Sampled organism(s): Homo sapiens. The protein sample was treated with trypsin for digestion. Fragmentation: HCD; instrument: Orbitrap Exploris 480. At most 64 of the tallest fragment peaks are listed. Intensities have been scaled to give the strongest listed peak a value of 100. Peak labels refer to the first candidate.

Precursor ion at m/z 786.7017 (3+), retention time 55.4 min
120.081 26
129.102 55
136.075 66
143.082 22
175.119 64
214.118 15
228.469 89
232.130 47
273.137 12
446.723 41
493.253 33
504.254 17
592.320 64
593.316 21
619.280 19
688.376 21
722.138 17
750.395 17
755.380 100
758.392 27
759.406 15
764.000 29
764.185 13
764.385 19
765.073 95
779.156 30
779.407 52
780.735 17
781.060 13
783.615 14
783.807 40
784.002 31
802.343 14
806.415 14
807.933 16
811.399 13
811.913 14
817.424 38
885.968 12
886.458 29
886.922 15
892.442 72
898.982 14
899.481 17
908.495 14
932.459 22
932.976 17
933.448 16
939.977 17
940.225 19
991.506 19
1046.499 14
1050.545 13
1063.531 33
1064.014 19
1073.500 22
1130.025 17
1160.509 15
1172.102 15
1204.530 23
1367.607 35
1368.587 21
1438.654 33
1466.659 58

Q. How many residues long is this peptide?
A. 19 residues long.

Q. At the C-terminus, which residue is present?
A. Arginine, symbol R.

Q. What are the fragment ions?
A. y1 +R at 175.119; y4 +GFN at 493.253; y5 +V at 592.320; y6 +Y at 755.380; y7 +H at 892.442; y7++ at 446.723; y8 +V at 991.506; y14++ at 886.922; y18++ at 1130.025; b2 +VN at 214.118; b10 at 1204.530; b11 +Y at 1367.607; b12 +V at 1466.659; a12 at 1438.654; F immonium at 120.081; Y immonium at 136.075

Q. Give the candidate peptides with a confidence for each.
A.
#1 VNDQEGREEFYVHYVGFNR, 99%

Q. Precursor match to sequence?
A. m/z calculated: 786.7014. Resulting error: +0.3 ppm.

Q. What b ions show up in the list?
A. b2, b10, b11 and b12.